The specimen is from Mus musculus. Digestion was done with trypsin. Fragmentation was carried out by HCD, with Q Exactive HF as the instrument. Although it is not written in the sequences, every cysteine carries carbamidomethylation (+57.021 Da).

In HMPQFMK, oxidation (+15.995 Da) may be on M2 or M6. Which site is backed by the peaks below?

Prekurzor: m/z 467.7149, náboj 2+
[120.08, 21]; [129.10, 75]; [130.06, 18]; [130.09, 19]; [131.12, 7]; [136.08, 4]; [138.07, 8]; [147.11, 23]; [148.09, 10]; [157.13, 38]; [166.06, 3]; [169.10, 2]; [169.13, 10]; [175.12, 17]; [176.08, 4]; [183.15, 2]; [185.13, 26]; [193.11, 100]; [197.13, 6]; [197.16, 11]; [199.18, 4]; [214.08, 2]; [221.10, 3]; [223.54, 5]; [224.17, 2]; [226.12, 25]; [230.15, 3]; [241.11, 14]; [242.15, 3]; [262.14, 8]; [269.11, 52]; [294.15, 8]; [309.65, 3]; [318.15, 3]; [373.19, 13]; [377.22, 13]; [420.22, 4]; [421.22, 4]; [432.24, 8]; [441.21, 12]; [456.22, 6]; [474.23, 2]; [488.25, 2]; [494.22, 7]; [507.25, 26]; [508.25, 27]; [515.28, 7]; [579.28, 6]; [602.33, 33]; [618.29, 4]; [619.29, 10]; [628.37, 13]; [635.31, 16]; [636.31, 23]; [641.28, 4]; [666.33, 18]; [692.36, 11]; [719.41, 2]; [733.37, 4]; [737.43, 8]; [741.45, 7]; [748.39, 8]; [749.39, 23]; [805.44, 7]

HMPQFM(ox)K, modified at M6. ion(s): b2 at 269.11, y3 at 441.21 and y5 at 666.33 | fits: M6 | does not fit: M2.

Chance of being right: 99%
Ions assigned: 120.08 [immonium F] | 129.10 [y1-H2O] | 130.09 [y1-NH3] | 147.11 [y1] | 230.15 [y2-CH4SO] | 241.11 [a2] | 269.11 [b2] | 294.15 [y2] | 373.19 [int. PQF] | 377.22 [y3-CH4SO] | 441.21 [y3] | 494.22 [b4] | 602.33 [y5-CH4SO] | 641.28 [b5] | 666.33 [y5] | 733.37 [y6-CH4SO]
Probably mixed in: ALLQSSASR (2+), giving 175.12 [y1] | 185.13 [b2] | 420.22 [y4] | 507.25 [y5] | 635.31 [y6] | 748.39 [y7]